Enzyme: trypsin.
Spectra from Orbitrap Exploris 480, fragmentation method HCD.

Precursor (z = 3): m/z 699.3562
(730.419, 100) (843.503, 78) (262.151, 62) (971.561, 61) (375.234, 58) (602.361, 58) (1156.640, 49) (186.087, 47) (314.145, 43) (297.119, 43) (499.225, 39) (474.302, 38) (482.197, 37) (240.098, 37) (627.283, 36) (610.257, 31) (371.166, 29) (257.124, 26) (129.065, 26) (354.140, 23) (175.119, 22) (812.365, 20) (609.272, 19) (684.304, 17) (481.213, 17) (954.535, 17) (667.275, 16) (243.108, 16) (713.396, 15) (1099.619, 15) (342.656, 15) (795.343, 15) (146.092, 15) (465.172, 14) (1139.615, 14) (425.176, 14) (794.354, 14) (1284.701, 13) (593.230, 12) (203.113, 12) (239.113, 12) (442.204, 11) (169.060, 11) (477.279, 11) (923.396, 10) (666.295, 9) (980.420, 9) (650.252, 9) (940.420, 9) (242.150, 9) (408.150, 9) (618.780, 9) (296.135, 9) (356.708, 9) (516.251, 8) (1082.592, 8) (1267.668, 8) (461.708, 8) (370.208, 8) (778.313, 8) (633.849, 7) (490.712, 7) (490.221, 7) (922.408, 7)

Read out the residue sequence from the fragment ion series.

The 3+ precursor at m/z 699.3562 corresponds to a neutral mass of 2095.047 Da.

y series, reading in from the C-terminus, initial value water plus a proton (19.018):
y1 175.119: +156.101 = R
y2 262.151: +87.032 = S
y3 375.234: +113.083 = L/I
y4 474.302: +99.068 = V
y5 602.361: +128.059 = Q
y6 730.419: +128.058 = Q
y7 843.503: +113.084 = L/I
y8 971.561: +128.058 = Q
y9 1099.619: +128.058 = Q
y10 1156.640: +57.021 = G
y11 1284.701: +128.061 = Q
Taking the last y ion from MH+ leaves 811.35 = a gap of unknown composition

b ions, from the N-terminus, starting at a proton (1.007):
b2 257.124: +256.117 = a mass that would fit Q + Q
b3 314.145: +57.021 = G
b4 371.166: +57.021 = G
b5 499.225: +128.059 = Q
b6 627.283: +128.058 = Q
b7 684.304: +57.021 = G
b8 812.365: +128.061 = Q
b9 940.420: +128.055 = Q

Combined: [256.117]GGQQGQQGQQLQQVLSR. These steps give only the mass of each gap. L = Leu or Ile.

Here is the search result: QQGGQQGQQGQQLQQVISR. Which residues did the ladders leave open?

Gap 256.117 -> QQ (256.117)
Its calculated mass is 2095.052 Da, and the precursor gives 2095.047.

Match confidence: 0.99
Labelled peaks: 175.119 [y1]; 262.151 [y2]; 375.234 [y3]; 474.302 [y4]; 602.361 [y5]; 730.419 [y6]; 843.503 [y7]; 971.561 [y8]; 1099.619 [y9]; 1156.640 [y10]; 1284.701 [y11]; 257.124 [b2]; 314.145 [b3]; 371.166 [b4]; 499.225 [b5]; 627.283 [b6]; 684.304 [b7]; 812.365 [b8]; 940.420 [b9]; 713.396 [y6-NH3]; 356.708 [y6-H2O^2+]; 954.535 [y8-NH3]; 477.279 [y8-H2O^2+]; 1082.592 [y9-NH3]; 1139.615 [y10-NH3]; 1267.668 [y11-NH3]; 633.849 [y11-H2O^2+]; 239.113 [b2-H2O]; 240.098 [b2-NH3]; 296.135 [b3-H2O]; 297.119 [b3-NH3]; 354.140 [b4-NH3]; 481.213 [b5-H2O]; 482.197 [b5-NH3]; 609.272 [b6-H2O]; 610.257 [b6-NH3]; 666.295 [b7-H2O]; 667.275 [b7-NH3]; 794.354 [b8-H2O]; 795.343 [b8-NH3]; 922.408 [b9-H2O]; 923.396 [b9-NH3]; 980.420 [b10-NH3]; 186.087 [internal QG]; 242.150 [internal QL]; 243.108 [internal QGG]; 370.208 [internal QQL]; 442.204 [internal QQGQ]